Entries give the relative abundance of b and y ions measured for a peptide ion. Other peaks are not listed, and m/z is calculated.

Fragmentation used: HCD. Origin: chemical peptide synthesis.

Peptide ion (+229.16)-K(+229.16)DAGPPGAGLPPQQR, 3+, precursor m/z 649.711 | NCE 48
351.731 Th / 100 "b(2)++"
415.760 Th / 33 "b(4)++"
625.342 Th / 26 "y(5)"
464.287 Th / 25 "b(5)++"
175.119 Th / 20 "y(1)"
387.250 Th / 19 "b(3)++"
541.324 Th / 18 "b(7)++"
702.455 Th / 15 "b(2)"
528.289 Th / 14 "y(4)"
605.353 Th / 12 "b(9)++"
576.843 Th / 9 "b(8)++"
830.514 Th / 6 "b(4)"
1020.559 Th / 6 "y(10)"
294.218 Th / 5 "b(1)++"
303.178 Th / 5 "y(2)"
587.428 Th / 4 "b(1)"
773.492 Th / 4 "b(3)"
923.506 Th / 4 "y(9)"
431.236 Th / 3 "y(3)"
512.813 Th / 3 "b(6)++"
795.447 Th / 3 "y(7)"
1245.670 Th / 3 "y(13)"
264.648 Th / 2 "y(4)++"
313.174 Th / 2 "y(5)++"
738.426 Th / 2 "y(6)"
866.484 Th / 2 "y(8)"
927.566 Th / 1 "b(5)"
1117.611 Th / 1 "y(11)"
1174.633 Th / 1 "y(12)"

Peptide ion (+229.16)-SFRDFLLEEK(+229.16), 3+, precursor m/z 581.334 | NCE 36
634.361 Th / 100 "y(3)"
368.203 Th / 80 "b(4)++"
505.318 Th / 69 "y(2)"
747.445 Th / 66 "y(4)"
376.276 Th / 50 "y(1)"
619.343 Th / 46 "b(8)++"
498.279 Th / 28 "b(6)++"
683.864 Th / 22 "b(9)++"
554.821 Th / 21 "b(7)++"
1007.597 Th / 20 "y(6)"
441.737 Th / 17 "b(5)++"
310.690 Th / 12 "b(3)++"
860.529 Th / 12 "y(5)"
1122.624 Th / 12 "y(7)"
735.399 Th / 11 "b(4)"
713.401 Th / 9 "y(9)++"
995.551 Th / 8 "b(6)"
1108.635 Th / 7 "b(7)"
1237.678 Th / 7 "b(8)"
464.271 Th / 6 "b(2)"
882.467 Th / 4 "b(5)"
1366.720 Th / 4 "b(9)"
317.202 Th / 2 "b(1)"
374.226 Th / 2 "y(4)++"
620.372 Th / 2 "b(3)"

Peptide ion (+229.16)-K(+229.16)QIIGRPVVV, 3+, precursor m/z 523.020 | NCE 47
569.377 Th / 100 "y(5)"
414.789 Th / 93 "b(3)++"
358.247 Th / 75 "b(2)++"
471.331 Th / 42 "b(4)++"
499.842 Th / 34 "b(5)++"
294.218 Th / 33 "b(1)++"
217.155 Th / 18 "y(2)"
980.625 Th / 18 "y(9)"
626.398 Th / 17 "y(6)"
739.482 Th / 14 "y(7)"
413.276 Th / 11 "y(4)"
587.428 Th / 10 "b(1)"
715.487 Th / 9 "b(2)"
852.567 Th / 9 "y(8)"
118.086 Th / 8 "y(1)"
828.571 Th / 8 "b(3)"
490.816 Th / 6 "y(9)++"
285.192 Th / 4 "y(5)++"
998.676 Th / 4 "b(5)"

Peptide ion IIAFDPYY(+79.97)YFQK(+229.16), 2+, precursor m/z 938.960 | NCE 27
659.310 Th / 100 "y(7)++"
1317.612 Th / 60 "y(7)"
376.276 Th / 47 "y(1)"
298.213 Th / 41 "b(3)"
227.175 Th / 38 "b(2)"
814.466 Th / 33 "y(4)"
560.308 Th / 28 "b(5)"
651.403 Th / 20 "y(3)"
504.334 Th / 17 "y(2)"
1432.639 Th / 17 "y(8)"
790.357 Th / 15 "y(9)++"

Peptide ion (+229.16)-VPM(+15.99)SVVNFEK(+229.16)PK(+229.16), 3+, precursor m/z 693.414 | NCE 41
473.328 Th / 100 "y(2)"
329.239 Th / 95 "b(1)"
376.276 Th / 22 "y(1)"
415.797 Th / 17 "y(3)++"
610.874 Th / 15 "y(6)++"
709.942 Th / 15 "y(8)++"
660.408 Th / 14 "y(7)++"
1220.740 Th / 13 "y(6)"
830.586 Th / 12 "y(3)"
553.852 Th / 10 "y(5)++"
753.458 Th / 10 "y(9)++"
959.629 Th / 9 "y(4)"
1106.697 Th / 8 "y(5)"
480.318 Th / 7 "y(4)++"
1319.809 Th / 7 "y(7)"
426.291 Th / 3 "b(2)"
573.327 Th / 3 "b(3)"
759.427 Th / 3 "b(5)"
875.502 Th / 2 "y(11)++"
858.496 Th / 1 "b(6)"
972.539 Th / 1 "b(7)"
1505.909 Th / 1 "y(9)"

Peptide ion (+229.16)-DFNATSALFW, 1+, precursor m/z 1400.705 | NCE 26
1049.547 Th / 100 "b(8)"
1196.615 Th / 82 "b(9)"
936.462 Th / 56 "b(7)"
865.425 Th / 22 "b(6)"
778.393 Th / 20 "b(5)"
677.346 Th / 15 "b(4)"
606.308 Th / 8 "b(3)"
345.197 Th / 4 "b(1)"
492.266 Th / 4 "b(2)"

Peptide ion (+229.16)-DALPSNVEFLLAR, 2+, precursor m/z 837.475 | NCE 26
529.318 Th / 100 "b(3)"
1145.631 Th / 90 "y(10)"
416.234 Th / 26 "b(2)"
345.197 Th / 23 "b(1)"
619.393 Th / 17 "y(5)"
1055.557 Th / 17 "b(8)"
1329.753 Th / 16 "y(12)"
175.119 Th / 14 "y(1)"
1258.715 Th / 14 "y(11)"
1499.831 Th / 7 "b(12)"
1315.710 Th / 5 "b(10)"
827.446 Th / 3 "b(6)"
1428.794 Th / 3 "b(11)"
359.240 Th / 2 "y(3)"
713.403 Th / 2 "b(5)"

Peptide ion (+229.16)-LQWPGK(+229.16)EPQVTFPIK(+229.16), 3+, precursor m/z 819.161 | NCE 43
471.313 Th / 100 "b(2)"
343.254 Th / 76 "b(1)"
586.413 Th / 72 "y(3)"
376.276 Th / 67 "y(1)"
657.392 Th / 26 "b(3)"
489.360 Th / 14 "y(2)"
733.481 Th / 14 "y(4)"
649.387 Th / 10 "b(7)++"
761.943 Th / 10 "b(9)++"
811.466 Th / 8 "b(5)"
834.529 Th / 8 "y(5)"
584.866 Th / 6 "b(6)++"
1158.708 Th / 4 "y(8)"
697.913 Th / 3 "b(8)++"
933.597 Th / 3 "y(6)"
293.710 Th / 2 "y(3)++"
754.445 Th / 2 "b(4)"
1168.724 Th / 2 "b(6)"
900.045 Th / 1 "y(12)++"
1297.767 Th / 1 "b(7)"

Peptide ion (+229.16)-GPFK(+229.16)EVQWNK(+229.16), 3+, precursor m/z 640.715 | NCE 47
376.276 Th / 100 "y(1)"
287.192 Th / 98 "b(1)"
509.310 Th / 72 "b(5)++"
490.319 Th / 68 "y(2)"
676.398 Th / 38 "y(3)"
531.313 Th / 28 "b(3)"
444.789 Th / 25 "b(4)++"
804.457 Th / 19 "y(4)"
558.845 Th / 17 "b(6)++"
622.874 Th / 17 "b(7)++"
384.244 Th / 12 "b(2)"
1017.613 Th / 12 "b(5)"
903.525 Th / 11 "y(5)"
888.571 Th / 8 "b(4)"
1032.568 Th / 5 "y(6)"
817.477 Th / 3 "y(9)++"
1116.682 Th / 3 "b(6)"
1244.740 Th / 3 "b(7)"

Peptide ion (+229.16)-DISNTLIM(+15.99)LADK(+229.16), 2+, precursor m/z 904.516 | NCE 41
376.276 Th / 100 "y(1)"
345.197 Th / 94 "b(1)"
760.404 Th / 57 "b(5)"
873.488 Th / 52 "b(6)"
659.356 Th / 37 "b(4)"
458.281 Th / 32 "b(2)"
986.572 Th / 31 "b(7)"
562.340 Th / 26 "y(3)"
732.421 Th / 25 "y(11)++"
545.313 Th / 22 "b(3)"
491.303 Th / 20 "y(2)"
675.424 Th / 17 "y(4)"
632.363 Th / 2 "y(9)++"
822.459 Th / 2 "y(5)"
1133.607 Th / 2 "b(8)"
935.543 Th / 1 "y(6)"
1350.750 Th / 1 "y(10)"

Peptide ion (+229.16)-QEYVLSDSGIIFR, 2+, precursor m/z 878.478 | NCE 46
487.271 Th / 100 "b(2)"
175.119 Th / 78 "y(1)"
358.229 Th / 70 "b(1)"
650.335 Th / 66 "b(3)"
692.409 Th / 46 "y(6)"
749.403 Th / 40 "b(4)"
322.187 Th / 18 "y(2)"
862.487 Th / 10 "b(5)"
435.271 Th / 8 "y(3)"
1064.546 Th / 7 "b(7)"
605.377 Th / 5 "y(5)"
807.436 Th / 3 "y(7)"
894.468 Th / 3 "y(8)"
949.519 Th / 3 "b(6)"
1208.600 Th / 3 "b(9)"

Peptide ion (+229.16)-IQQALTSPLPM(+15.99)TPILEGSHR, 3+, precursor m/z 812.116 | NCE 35
908.495 Th / 100 "y(8)"
670.409 Th / 88 "b(4)"
971.572 Th / 51 "b(7)"
783.493 Th / 50 "b(5)"
599.371 Th / 39 "b(3)"
884.540 Th / 39 "b(6)"
1009.543 Th / 38 "y(9)"
1181.709 Th / 37 "b(9)"
1253.631 Th / 31 "y(11)"
456.231 Th / 28 "y(4)"
698.358 Th / 27 "y(6)"
627.319 Th / 25 "y(11)++"
175.119 Th / 18 "y(1)"
471.313 Th / 18 "b(2)"
585.274 Th / 17 "y(5)"
343.254 Th / 13 "b(1)"
454.751 Th / 11 "y(8)++"
811.442 Th / 11 "y(7)"
1156.578 Th / 6 "y(10)"
312.178 Th / 4 "y(2)"
1068.625 Th / 4 "b(8)"
505.275 Th / 3 "y(9)++"
1463.767 Th / 3 "y(13)"
399.210 Th / 2 "y(3)"
578.793 Th / 2 "y(10)++"
1130.614 Th / 2 "b(19)++"
1366.715 Th / 2 "y(12)"
1526.845 Th / 1 "b(12)"